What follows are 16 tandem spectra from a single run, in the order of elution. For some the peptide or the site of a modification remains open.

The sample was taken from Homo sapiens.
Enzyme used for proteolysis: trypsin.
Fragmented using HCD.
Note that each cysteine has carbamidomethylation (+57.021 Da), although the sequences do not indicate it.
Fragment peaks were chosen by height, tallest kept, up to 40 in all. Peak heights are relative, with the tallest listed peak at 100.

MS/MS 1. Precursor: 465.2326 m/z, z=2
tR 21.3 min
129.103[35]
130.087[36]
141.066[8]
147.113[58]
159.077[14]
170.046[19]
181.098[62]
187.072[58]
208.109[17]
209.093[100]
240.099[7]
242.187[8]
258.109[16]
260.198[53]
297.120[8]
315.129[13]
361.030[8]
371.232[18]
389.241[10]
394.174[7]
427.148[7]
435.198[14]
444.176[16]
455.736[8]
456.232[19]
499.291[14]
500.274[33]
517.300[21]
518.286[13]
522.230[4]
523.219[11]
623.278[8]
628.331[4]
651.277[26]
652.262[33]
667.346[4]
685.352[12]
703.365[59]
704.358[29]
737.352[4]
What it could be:
#1 QPGEQEIK selected as M+1 (0.55)
#2 Q[+0.9840]PGEQEIK (0.35)
Deamidation and a 13C precursor both add about 1 Da.
Source protein: Protein-arginine deiminase type-1 (PADI1, Q9ULC6)
Residues: 241-248
Ions assigned (first sequence): 129.103: y1-H2O; 130.087: y1-NH3; 147.113: y1; 159.077: int GE-CO; 187.072: int GE; 208.109: b2-H2O; 209.093: b2-NH3; 240.099: int EQ-H2O; 242.187: y2-H2O; 258.109: int EQ; 260.198: y2; 297.120: int GEQ-H2O; 315.129: int GEQ; 371.232: y3-H2O; 389.241: y3; 394.174: b4-H2O; 444.176: int GEQE; 455.736: precursor-H2O²⁺; 456.232: precursor-NH3²⁺; 499.291: y4-H2O; 500.274: y4-NH3; 517.300: y4; 522.230: b5-H2O; 523.219: b5-NH3; 628.331: y5-H2O; 651.277: b6-H2O; 652.262: b6-NH3; 685.352: y6-H2O; 703.365: y6

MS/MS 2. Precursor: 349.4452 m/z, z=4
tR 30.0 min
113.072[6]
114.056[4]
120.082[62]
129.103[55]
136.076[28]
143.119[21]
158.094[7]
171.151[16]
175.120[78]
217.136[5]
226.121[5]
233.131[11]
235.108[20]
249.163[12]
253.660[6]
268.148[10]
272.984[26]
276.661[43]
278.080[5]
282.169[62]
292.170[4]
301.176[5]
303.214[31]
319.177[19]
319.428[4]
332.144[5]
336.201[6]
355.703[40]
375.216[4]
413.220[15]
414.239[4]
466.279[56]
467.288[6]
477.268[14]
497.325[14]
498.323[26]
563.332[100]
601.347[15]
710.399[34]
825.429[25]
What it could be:
#1 N[+0.9840]RGLKDFPYKR (0.99)
Elemental formula: C63H99N19O17
Precursor mass error: +3.6 ppm
Matched intensity: 62%
Bond coverage: 8 of 10
Source protein: Protein-arginine deiminase type-1 (PADI1, Q9ULC6)
Residues: 375-385
Ions assigned: 120.082: F immonium; 136.076: Y immonium; 158.094: y1-NH3; 175.120: y1; 282.169: y4²⁺; 303.214: y2; 355.703: y5²⁺; 375.216: y9³⁺; 413.220: y6²⁺; 414.239: int GLKD; 466.279: y3; 477.268: y7²⁺; 563.332: y4; 710.399: y5; 825.429: y6

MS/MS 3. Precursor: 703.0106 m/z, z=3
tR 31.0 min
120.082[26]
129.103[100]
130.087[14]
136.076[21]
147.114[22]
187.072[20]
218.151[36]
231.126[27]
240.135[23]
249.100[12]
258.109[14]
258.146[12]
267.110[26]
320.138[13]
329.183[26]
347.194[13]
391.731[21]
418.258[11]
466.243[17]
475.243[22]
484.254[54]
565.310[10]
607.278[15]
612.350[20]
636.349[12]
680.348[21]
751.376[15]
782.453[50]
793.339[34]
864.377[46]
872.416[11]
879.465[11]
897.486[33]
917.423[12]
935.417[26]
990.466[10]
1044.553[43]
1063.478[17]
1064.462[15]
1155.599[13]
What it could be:
#1 KEEGYGEAAQFDGLKHQ[+0.9840]AK (0.99)
Elemental formula: C92H139N25O32
Precursor mass error: +3.9 ppm
Matched intensity: 79%
Bond coverage: 13 of 18
Source protein: Protein-arginine deiminase type-1 (PADI1, Q9ULC6)
Residues: 506-524
Ions assigned: 120.082: F immonium; 129.103: y1-H2O; 130.087: y1-NH3; 136.076: Y immonium; 147.114: y1; 187.072: int EG; 218.151: y2; 240.135: b2-H2O; 258.109: int GEA; 258.146: b2; 267.110: int HQ[+0.9840]; 329.183: y3-H2O; 347.194: y3; 391.731: y7²⁺; 466.243: y4-H2O; 484.254: y4; 607.278: b5; 612.350: y5; 782.453: y7; 793.339: b7; 864.377: b8; 879.465: y8-H2O; 897.486: y8; 935.417: b9; 1044.553: y9; 1063.478: b10

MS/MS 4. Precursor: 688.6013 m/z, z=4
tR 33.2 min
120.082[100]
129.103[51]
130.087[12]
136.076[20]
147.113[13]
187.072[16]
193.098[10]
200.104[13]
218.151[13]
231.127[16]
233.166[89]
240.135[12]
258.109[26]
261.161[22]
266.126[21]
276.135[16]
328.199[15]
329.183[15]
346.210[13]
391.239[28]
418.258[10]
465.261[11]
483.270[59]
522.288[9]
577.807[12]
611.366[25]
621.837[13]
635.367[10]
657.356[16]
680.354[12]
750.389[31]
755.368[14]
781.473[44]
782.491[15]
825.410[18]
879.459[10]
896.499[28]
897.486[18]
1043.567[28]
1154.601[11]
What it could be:
#1 LFQEKKEEGYGEAAQFDGLKHQAK (0.99)
Elemental formula: C123H187N33O39
Precursor mass error: +3.5 ppm
Matched intensity: 86%
Bond coverage: 12 of 23
Source protein: Protein-arginine deiminase type-1 (PADI1, Q9ULC6)
Residues: 501-524
Ions assigned: 120.082: F immonium; 129.103: y1-H2O; 130.087: y1-NH3; 136.076: Y immonium; 147.113: y1; 187.072: int EG; 200.104: int AQ; 218.151: y2; 233.166: a2; 258.109: int QE; 261.161: b2; 266.126: int HQ; 276.135: int FQ; 328.199: y3-H2O; 329.183: y3-NH3; 346.210: y3; 391.239: y7²⁺; 465.261: y4-H2O; 483.270: y4; 522.288: y9²⁺; 577.807: y10-NH3²⁺; 611.366: y5; 621.837: y11²⁺; 657.356: y12²⁺; 750.389: y14²⁺; 755.368: b13²⁺; 781.473: y7; 896.499: y8; 1043.567: y9; 1154.601: y10-NH3

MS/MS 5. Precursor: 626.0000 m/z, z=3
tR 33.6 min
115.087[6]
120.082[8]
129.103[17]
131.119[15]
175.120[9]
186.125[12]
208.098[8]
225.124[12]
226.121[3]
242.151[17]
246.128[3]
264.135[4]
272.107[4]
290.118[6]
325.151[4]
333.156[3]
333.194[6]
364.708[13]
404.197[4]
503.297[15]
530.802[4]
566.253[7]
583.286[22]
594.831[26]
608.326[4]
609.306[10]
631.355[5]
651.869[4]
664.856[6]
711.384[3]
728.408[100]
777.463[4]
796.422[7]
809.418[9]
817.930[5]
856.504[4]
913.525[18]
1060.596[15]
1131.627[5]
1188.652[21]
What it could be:
#1 LQTGMR[+0.9840]GAFGKPQGTVAR (0.99)
Elemental formula: C80H134N26O24S
Precursor mass error: -0.2 ppm
Matched intensity: 73%
Bond coverage: 10 of 17
Ions assigned: 120.082: F immonium; 175.120: y1; 186.125: int GK; 225.124: b2-NH3; 226.121: int PQ; 242.151: b2; 272.107: int TGM-H2O; 290.118: int TGM; 333.156: int GAFG; 333.194: int FGK; 364.708: y7²⁺; 503.297: y5; 530.802: y10²⁺; 594.831: y12²⁺; 631.355: y6; 664.856: y13-NH3²⁺; 711.384: y7-NH3; 728.408: y7; 809.418: y16-NH3²⁺; 817.930: y16²⁺; 856.504: y8; 913.525: y9; 1060.596: y10; 1131.627: y11; 1188.652: y12

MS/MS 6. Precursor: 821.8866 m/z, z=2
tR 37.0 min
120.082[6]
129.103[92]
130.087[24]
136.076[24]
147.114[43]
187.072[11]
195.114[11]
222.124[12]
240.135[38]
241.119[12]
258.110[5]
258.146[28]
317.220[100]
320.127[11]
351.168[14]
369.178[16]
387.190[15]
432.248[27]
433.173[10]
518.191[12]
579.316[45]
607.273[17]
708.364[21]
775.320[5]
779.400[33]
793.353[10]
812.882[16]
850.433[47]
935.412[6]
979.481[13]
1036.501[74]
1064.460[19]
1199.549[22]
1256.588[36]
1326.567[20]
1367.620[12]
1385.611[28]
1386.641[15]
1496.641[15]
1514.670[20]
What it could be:
#1 KEEGYGEAAQ[+0.9840]FDGLK (0.99)
Elemental formula: C72H107N17O27
Precursor mass error: +3.9 ppm
Matched intensity: 87%
Bond coverage: 13 of 14
Source protein: Protein-arginine deiminase type-1 (PADI1, Q9ULC6)
Residues: 506-520
Ions assigned: 120.082: F immonium; 129.103: y1-H2O; 130.087: y1-NH3; 136.076: Y immonium; 147.114: y1; 187.072: int EG; 240.135: b2-H2O; 241.119: b2-NH3; 258.110: int GEA; 258.146: b2; 317.220: y3; 320.127: int FDG; 369.178: b3-H2O; 387.190: b3; 432.248: y4; 579.316: y5; 607.273: b5; 708.364: y6; 775.320: b7-H2O; 779.400: y7; 812.882: precursor-H2O²⁺; 850.433: y8; 935.412: b9; 979.481: y9; 1036.501: y10; 1064.460: b10; 1199.549: y11; 1256.588: y12; 1326.567: b12; 1367.620: y13-H2O; 1514.670: y14

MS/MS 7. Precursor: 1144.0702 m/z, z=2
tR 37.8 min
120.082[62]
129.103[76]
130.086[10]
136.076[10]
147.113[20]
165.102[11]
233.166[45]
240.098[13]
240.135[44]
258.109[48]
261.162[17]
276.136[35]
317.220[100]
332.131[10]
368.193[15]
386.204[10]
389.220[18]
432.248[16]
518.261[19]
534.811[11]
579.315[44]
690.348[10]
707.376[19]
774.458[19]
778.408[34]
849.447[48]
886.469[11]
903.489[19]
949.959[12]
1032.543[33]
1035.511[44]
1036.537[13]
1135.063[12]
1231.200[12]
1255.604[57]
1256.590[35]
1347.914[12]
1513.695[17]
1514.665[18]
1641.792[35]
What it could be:
#1 LFQEKKEEGYGEAAQFDGLK (0.99)
Elemental formula: C103H155N25O34
Precursor mass error: +3.9 ppm
Matched intensity: 85%
Bond coverage: 15 of 19
Source protein: Protein-arginine deiminase type-1 (PADI1, Q9ULC6)
Residues: 501-520
Ions assigned: 120.082: F immonium; 129.103: y1-H2O; 130.086: y1-NH3; 136.076: Y immonium; 147.113: y1; 233.166: a2; 240.098: int QE-H2O; 258.109: int QE; 261.162: b2; 276.136: int FQ; 317.220: y3; 368.193: int QEK-H2O; 386.204: int QEK; 389.220: b3; 432.248: y4; 518.261: b4; 579.315: y5; 690.348: y6-NH3; 707.376: y6; 774.458: b6; 778.408: y7; 849.447: y8; 886.469: b7-NH3; 903.489: b7; 949.959: y17²⁺; 1032.543: b8; 1035.511: y10; 1135.063: precursor-H2O²⁺; 1255.604: y12; 1513.695: y14; 1641.792: y15

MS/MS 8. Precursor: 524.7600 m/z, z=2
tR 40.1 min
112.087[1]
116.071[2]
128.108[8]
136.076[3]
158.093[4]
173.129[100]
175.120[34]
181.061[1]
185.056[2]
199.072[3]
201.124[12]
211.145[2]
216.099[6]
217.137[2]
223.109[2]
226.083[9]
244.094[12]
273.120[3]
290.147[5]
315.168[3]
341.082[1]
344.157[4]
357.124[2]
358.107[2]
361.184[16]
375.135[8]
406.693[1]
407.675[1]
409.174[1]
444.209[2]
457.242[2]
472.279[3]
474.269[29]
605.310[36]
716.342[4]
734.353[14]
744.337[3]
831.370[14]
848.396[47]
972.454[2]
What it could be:
#1 SINEMLADR (0.99)
Elemental formula: C42H73N13O16S
Precursor mass error: +3.4 ppm
Matched intensity: 90%
Bond coverage: 7 of 8
Source protein: Protein-arginine deiminase type-1 (PADI1, Q9ULC6)
Residues: 526-534
Ions assigned: 112.087: R-NH3 immonium; 158.093: y1-NH3; 173.129: a2; 175.120: y1; 201.124: b2; 216.099: int NE-CO; 226.083: int NE-H2O; 244.094: int NE; 273.120: y2-NH3; 290.147: y2; 315.168: b3; 344.157: y3-NH3; 357.124: int NEM-H2O; 361.184: y3; 375.135: int NEM; 444.209: b4; 457.242: y4-NH3; 474.269: y4; 605.310: y5; 716.342: y6-H2O; 734.353: y6; 831.370: y7-NH3; 848.396: y7

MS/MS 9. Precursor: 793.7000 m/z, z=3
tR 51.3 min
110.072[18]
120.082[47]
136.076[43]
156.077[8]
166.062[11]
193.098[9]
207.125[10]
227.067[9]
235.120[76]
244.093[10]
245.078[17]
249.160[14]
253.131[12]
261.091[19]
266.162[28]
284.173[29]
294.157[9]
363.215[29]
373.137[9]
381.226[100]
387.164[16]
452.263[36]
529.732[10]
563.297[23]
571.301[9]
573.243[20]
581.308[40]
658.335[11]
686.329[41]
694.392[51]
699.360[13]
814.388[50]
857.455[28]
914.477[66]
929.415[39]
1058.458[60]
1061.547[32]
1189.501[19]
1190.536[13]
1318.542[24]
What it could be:
#1 N[+0.9840]DRWIQDEMEFGYIEAPHK (0.99)
Elemental formula: C106H151N27O34S
Precursor mass error: +6.1 ppm
Matched intensity: 92%
Bond coverage: 15 of 18
Source protein: Protein-arginine deiminase type-1 (PADI1, Q9ULC6)
Residues: 346-364
Ions assigned: 110.072: H immonium; 120.082: F immonium; 136.076: Y immonium; 207.125: int PH-CO; 227.067: int DE-H2O; 235.120: int PH; 244.093: int QD; 245.078: int DE; 261.091: int EM; 266.162: y2-H2O; 284.173: y2; 363.215: y3-H2O; 373.137: int QDE; 381.226: y3; 387.164: b3; 452.263: y4; 529.732: b8²⁺; 563.297: y5-H2O; 571.301: int DRWI; 573.243: b4; 581.308: y5; 658.335: a5; 686.329: b5; 694.392: y6; 814.388: b6; 857.455: y7; 914.477: y8; 929.415: b7; 1058.458: b8; 1061.547: y9; 1189.501: b9; 1318.542: b10

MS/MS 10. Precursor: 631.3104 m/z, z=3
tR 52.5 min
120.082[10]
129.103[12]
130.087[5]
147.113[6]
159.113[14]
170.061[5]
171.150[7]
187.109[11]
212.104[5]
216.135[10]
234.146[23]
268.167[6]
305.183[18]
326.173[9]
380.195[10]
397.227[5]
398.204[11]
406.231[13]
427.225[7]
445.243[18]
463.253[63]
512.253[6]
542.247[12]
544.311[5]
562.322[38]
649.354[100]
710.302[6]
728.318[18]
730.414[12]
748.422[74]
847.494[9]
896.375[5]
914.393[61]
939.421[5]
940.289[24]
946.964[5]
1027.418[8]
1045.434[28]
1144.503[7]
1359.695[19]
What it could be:
#1 WPLDTDADMVVSVGTASK (0.98)
Elemental formula: C82H130N20O29S
Precursor mass error: +3.2 ppm
Matched intensity: 81%
Bond coverage: 12 of 17
Source protein: Protein-arginine deiminase type-1 (PADI1, Q9ULC6)
Residues: 68-85
Ions assigned: 129.103: y1-H2O; 130.087: y1-NH3; 147.113: y1; 159.113: int VS-CO; 187.109: int VS; 216.135: y2-H2O; 234.146: y2; 305.183: y3; 326.173: int PLD; 397.227: b3; 406.231: y4; 445.243: y5-H2O; 463.253: y5; 512.253: b4; 542.247: int PLDTD; 544.311: y6-H2O; 562.322: y6; 649.354: y7; 730.414: y8-H2O; 748.422: y8; 847.494: y9; 896.375: b8-H2O; 914.393: b8; 1027.418: b9-H2O; 1045.434: b9; 1144.503: b10

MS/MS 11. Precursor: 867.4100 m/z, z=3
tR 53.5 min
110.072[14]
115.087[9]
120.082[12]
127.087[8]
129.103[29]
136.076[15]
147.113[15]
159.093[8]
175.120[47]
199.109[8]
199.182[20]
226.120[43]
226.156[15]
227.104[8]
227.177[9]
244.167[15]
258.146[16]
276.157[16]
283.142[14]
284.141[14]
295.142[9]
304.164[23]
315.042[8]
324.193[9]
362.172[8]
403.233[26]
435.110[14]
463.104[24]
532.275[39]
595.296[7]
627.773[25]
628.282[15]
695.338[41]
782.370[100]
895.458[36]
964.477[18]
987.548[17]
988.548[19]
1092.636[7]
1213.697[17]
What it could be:
#1 GGN[+0.9840]SLSDYKQVLGPQCLSYEVER (0.45)
#2 GGNSLSDYKQ[+0.9840]VLGPQCLSYEVER (0.20)
#3 GGNSLSDYKQVLGPQ[+0.9840]CLSYEVER (0.15)
#4 GGNSLSDYKQVLGPQCLSYEVER selected as M+1 (0.05)
Source protein: Protein-arginine deiminase type-1 (PADI1, Q9ULC6)
Residues: 218-240
Ions assigned (first sequence): 136.076: Y immonium; 175.120: y1; 226.120: int PQ; 283.142: int GPQ; 304.164: y2; 403.233: y3; 532.275: y4; 695.338: y5; 782.370: y6; 895.458: y7

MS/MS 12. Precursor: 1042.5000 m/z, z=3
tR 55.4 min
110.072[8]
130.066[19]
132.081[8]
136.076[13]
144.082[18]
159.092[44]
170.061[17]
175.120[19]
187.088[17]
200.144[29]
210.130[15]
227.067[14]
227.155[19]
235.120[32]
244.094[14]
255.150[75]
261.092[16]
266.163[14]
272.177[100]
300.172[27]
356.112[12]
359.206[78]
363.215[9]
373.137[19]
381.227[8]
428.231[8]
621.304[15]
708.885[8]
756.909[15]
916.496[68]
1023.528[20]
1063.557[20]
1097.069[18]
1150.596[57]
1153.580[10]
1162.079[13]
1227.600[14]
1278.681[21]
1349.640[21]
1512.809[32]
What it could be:
#1 WIQDEMEFGYIEAPHKSFPVVFDSPR selected as M+1 (0.70)
#2 WIQ[+0.9840]DEMEFGYIEAPHKSFPVVFDSPR (0.20)
Deamidation and a 13C precursor both add about 1 Da.
Source protein: Protein-arginine deiminase type-1 (PADI1, Q9ULC6)
Residues: 349-374
Ions assigned (first sequence): 110.072: H immonium; 136.076: Y immonium; 159.092: W immonium; 175.120: y1; 235.120: int PH; 244.094: int QD; 255.150: y2-NH3; 261.092: int EM; 266.163: int HK; 272.177: y2; 300.172: b2; 359.206: y3; 363.215: int PHK; 373.137: int QDE; 428.231: b3; 621.304: y5; 756.909: y13²⁺; 916.496: y8; 1023.528: y18²⁺; 1063.557: y9; 1097.069: y19²⁺; 1150.596: y10; 1278.681: y11; 1512.809: y13

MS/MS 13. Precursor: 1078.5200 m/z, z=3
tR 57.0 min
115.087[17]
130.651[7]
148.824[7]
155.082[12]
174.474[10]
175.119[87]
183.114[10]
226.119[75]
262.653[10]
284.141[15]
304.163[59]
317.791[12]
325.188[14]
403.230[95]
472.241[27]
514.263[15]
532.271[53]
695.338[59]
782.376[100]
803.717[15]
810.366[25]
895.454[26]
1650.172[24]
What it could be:
#1 VFCARGGNSLSDYKQ[+0.9840]VLGPQCLSYEVER (0.35)
#2 VFCARGGN[+0.9840]SLSDYKQVLGPQCLSYEVER (0.30)
#3 VFCARGGNSLSDYKQVLGPQ[+0.9840]CLSYEVER (0.20)
#4 something else (0.15)
The doubt is over which residue is modified.
Source protein: Protein-arginine deiminase type-1 (PADI1, Q9ULC6)
Residues: 213-240
Ions assigned (first sequence): 155.082: int GP; 175.119: y1; 226.119: int PQ; 304.163: y2; 403.230: y3; 514.263: y4-H2O; 532.271: y4; 695.338: y5; 782.376: y6; 895.454: y7

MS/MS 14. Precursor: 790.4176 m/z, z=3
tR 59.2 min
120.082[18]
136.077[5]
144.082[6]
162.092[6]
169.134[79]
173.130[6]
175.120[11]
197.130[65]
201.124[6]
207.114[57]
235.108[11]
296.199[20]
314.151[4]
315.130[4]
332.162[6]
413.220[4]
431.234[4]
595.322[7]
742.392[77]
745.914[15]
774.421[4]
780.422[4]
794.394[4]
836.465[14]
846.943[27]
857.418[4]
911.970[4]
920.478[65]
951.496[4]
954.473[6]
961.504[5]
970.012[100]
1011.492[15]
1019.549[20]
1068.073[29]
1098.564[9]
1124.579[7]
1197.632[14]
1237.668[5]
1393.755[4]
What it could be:
#1 SFPVVFDSPRNRGLKDFPYK (0.90)
Elemental formula: C111H165N29O29
Precursor mass error: -0.8 ppm
Matched intensity: 73%
Bond coverage: 7 of 19
Source protein: Protein-arginine deiminase type-1 (PADI1, Q9ULC6)
Residues: 365-384
Ions assigned: 120.082: F immonium; 136.077: Y immonium; 169.134: int PV-CO; 197.130: int PV; 207.114: a2; 235.108: b2; 296.199: int PVV; 314.151: b3-H2O; 332.162: b3; 413.220: b4-H2O; 431.234: b4; 745.914: y12²⁺; 780.422: y13-H2O²⁺; 846.943: y14²⁺; 911.970: y15-NH3²⁺; 920.478: y15²⁺; 961.504: y16-NH3²⁺; 970.012: y16²⁺; 1019.549: y17²⁺; 1068.073: y18²⁺; 1237.668: y10

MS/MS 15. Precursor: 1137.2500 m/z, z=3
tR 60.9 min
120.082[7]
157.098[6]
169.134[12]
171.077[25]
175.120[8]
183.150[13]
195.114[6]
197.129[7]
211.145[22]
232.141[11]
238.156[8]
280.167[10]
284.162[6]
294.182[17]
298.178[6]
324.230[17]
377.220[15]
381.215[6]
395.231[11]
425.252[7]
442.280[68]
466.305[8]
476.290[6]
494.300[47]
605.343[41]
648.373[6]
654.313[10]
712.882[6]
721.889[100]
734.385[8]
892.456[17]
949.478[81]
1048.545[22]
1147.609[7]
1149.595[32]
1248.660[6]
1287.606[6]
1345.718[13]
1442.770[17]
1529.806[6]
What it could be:
#1 [+42.0106]-EIPLPGPSSLDSFGNLDVSPPVTVGGTEYPLGR (0.90)
Elemental formula: C153H237N37O51
Precursor mass error: +5.6 ppm
Matched intensity: 88%
Bond coverage: 13 of 32
Source protein: Protein-arginine deiminase type-1 (PADI1, Q9ULC6)
Residues: 397-429
Ions assigned: 120.082: F immonium; 157.098: int VG; 169.134: int PV-CO; 175.120: y1; 183.150: int IP-CO; 195.114: int PP; 197.129: int PV; 211.145: int IP; 232.141: y2; 280.167: int PVT-H2O; 284.162: int VSP; 294.182: int PPV; 298.178: int PVT; 324.230: int IPL; 381.215: int VSPP; 395.231: int PPVT; 425.252: y4-NH3; 442.280: y4; 494.300: int PPVTV; 605.343: y5; 712.882: y14-H2O²⁺; 721.889: y14²⁺; 734.385: y6; 892.456: y8; 949.478: y9; 1048.545: y10; 1149.595: y11; 1248.660: y12; 1345.718: y13; 1442.770: y14; 1529.806: y15

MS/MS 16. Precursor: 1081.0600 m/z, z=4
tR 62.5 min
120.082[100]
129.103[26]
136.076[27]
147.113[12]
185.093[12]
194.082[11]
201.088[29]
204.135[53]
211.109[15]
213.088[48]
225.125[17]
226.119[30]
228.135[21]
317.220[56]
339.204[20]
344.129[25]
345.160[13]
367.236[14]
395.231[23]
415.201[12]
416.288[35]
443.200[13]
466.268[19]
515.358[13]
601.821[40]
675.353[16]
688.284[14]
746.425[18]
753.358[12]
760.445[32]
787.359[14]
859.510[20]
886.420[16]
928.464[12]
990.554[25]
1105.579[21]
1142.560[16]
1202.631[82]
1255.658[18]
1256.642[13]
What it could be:
#1 ELGLAESDIVDIPQLFFLKNFYAEAFFPDMVNMVVLGK selected as M+1 (0.85)
#2 something else (0.15)
Elemental formula: C204H307N43O56S2
Matched intensity: 87%
Bond coverage: 14 of 37
Source protein: Protein-arginine deiminase type-1 (PADI1, Q9ULC6)
Residues: 557-594
Ions assigned: 120.082: F immonium; 129.103: y1-H2O; 136.076: Y immonium; 147.113: y1; 185.093: int PD-CO; 201.088: int AE; 204.135: y2; 213.088: int PD; 225.125: b2-H2O; 226.119: int PQ; 317.220: y3; 339.204: int IPQ; 344.129: int PDM; 345.160: int MVN; 395.231: b4-H2O; 416.288: y4; 443.200: int PDMV; 466.268: b5-H2O; 515.358: y5; 601.821: y11²⁺; 675.353: y12²⁺; 688.284: int PDMVNM; 746.425: int PQLFFL; 760.445: y7; 859.510: y8; 928.464: b9; 990.554: y9; 1105.579: y10; 1142.560: b11; 1202.631: y11; 1255.658: b12